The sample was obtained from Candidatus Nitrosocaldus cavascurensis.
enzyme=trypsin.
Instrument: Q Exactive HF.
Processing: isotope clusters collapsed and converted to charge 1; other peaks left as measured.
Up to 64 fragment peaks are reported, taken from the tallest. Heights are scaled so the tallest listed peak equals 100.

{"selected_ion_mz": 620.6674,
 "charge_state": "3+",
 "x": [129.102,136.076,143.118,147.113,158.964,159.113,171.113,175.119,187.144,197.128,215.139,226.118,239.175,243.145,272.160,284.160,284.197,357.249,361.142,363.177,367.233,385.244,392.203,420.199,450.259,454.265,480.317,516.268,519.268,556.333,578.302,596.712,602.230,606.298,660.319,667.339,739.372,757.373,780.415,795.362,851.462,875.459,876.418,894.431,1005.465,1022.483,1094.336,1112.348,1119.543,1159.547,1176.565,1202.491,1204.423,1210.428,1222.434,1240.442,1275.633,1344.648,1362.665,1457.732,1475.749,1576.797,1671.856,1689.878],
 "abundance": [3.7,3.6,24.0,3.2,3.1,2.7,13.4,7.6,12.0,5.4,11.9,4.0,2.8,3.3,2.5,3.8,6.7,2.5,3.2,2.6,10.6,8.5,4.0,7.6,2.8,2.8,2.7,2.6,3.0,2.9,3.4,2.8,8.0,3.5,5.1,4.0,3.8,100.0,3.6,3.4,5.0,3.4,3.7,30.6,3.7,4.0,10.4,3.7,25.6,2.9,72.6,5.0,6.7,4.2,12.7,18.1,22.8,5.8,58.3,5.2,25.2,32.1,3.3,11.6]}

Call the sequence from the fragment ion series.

The precursor appears at m/z 620.6674 with charge 3+; its neutral mass is 1858.980 Da.

y ions: C-terminus first, starting mass water plus a proton (19.018):
y1 175.119: +156.101 = R
y 516.268: +341.149 = an unresolved gap
y 660.319: +144.051 = a gap, perhaps G + S
y 757.373: +97.054 = P
y 894.431: +137.058 = H
y 1022.483: +128.052 = Q
y 1119.543: +97.060 = P
y 1176.565: +57.022 = G
y 1275.633: +99.068 = V
y 1362.665: +87.032 = S
y 1475.749: +113.084 = L/I
y 1576.797: +101.048 = T
y 1689.878: +113.081 = L/I
Remaining mass between the last y ion and MH+: 170.11 = a gap, perhaps A + V, or G + L/I

b ladder (N-terminus first), start = proton (1.007):
b2 171.113: +170.106 = a gap, perhaps A + V, or G + L/I
b3 284.197: +113.084 = L/I
b4 385.244: +101.047 = T

Partial sequence: (170.106 Da)LTLSVGPQHP(144.051 Da)(341.149 Da)R. Any L could be I.

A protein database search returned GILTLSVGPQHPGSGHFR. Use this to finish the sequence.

- GI: calculated 170.106, observed 170.106
- GS: calculated 144.053, observed 144.051
- GHF: calculated 341.149, observed 341.149
Total: 1858.980 Da calculated, 1858.980 Da from the precursor.

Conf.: 99%
Peaks accounted for:
| m/z | ion |
|---|---|
| 757.37 | y7 |
| 1176.57 | y11 |
| 1362.67 | y13 |
| 1576.80 | y15 |
| 894.43 | y8 |
| 1119.54 | y10 |
| 1475.75 | y14 |
| 143.12 | a2 |
| 1275.63 | y12 |
| 171.11 | b2 |
| 187.14 | int. LT-CO |
| 215.14 | int. LT |
| 1689.88 | y16 |
| 367.23 | b4-H2O |
| 385.24 | b4 |
| 175.12 | y1 |
| 420.20 | int. GPQH |
| 284.20 | b3 |
| 1344.65 | y13-H2O |
| 197.13 | int. LT-H2O |
| 1457.73 | y14-H2O |
| 660.32 | y6 |
| 226.12 | int. PQ |
| 1022.48 | y9 |
| 1005.47 | y9-NH3 |
| 876.42 | y8-H2O |
| 1671.86 | y16-H2O |
| 1159.55 | y11-NH3 |
| 480.32 | b5-H2O |
| 363.18 | int. PQH |
| 516.27 | y4 |
| 357.25 | a4 |